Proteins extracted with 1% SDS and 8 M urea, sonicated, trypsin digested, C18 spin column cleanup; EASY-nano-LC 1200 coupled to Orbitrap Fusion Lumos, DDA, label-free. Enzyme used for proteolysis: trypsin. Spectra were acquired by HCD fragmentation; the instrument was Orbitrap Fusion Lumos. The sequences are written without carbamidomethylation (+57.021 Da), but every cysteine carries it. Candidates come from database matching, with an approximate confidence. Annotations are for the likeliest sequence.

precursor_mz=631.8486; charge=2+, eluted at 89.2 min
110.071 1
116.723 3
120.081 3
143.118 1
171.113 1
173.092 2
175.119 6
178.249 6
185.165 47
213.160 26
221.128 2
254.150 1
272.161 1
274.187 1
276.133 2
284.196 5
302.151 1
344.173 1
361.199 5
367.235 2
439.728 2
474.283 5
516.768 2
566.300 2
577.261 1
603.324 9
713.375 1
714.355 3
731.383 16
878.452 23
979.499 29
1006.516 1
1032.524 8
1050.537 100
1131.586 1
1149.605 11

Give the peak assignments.
y1+ +R at 175.119; y2+ +W at 361.199; y3+ +L at 474.283; y4+ +E at 603.324; y5+ +Q at 731.383; y6+ +F at 878.452; y6++ at 439.728; y7+ +T at 979.499; y8+ +A at 1050.537; y9+ +V at 1149.605; b2+ +IV at 213.160; b3+ +A at 284.196; y2-NH3+ at 344.173; y5-H2O+ at 713.375; y5-NH3+ at 714.355; y8-H2O+ at 1032.524; y8-H2O++ at 516.768; y9-H2O+ at 1131.586; y9-H2O++ at 566.300; b4-H2O+ at 367.235; a2+ at 185.165; internal-VA-CO at 143.118; internal-VA at 171.113; internal-AT at 173.092; internal-VAT-H2O at 254.150; internal-VAT at 272.161; internal-FQ at 276.133; imm F at 120.081

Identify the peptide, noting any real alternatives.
{"IVATFQELWR": "99%"}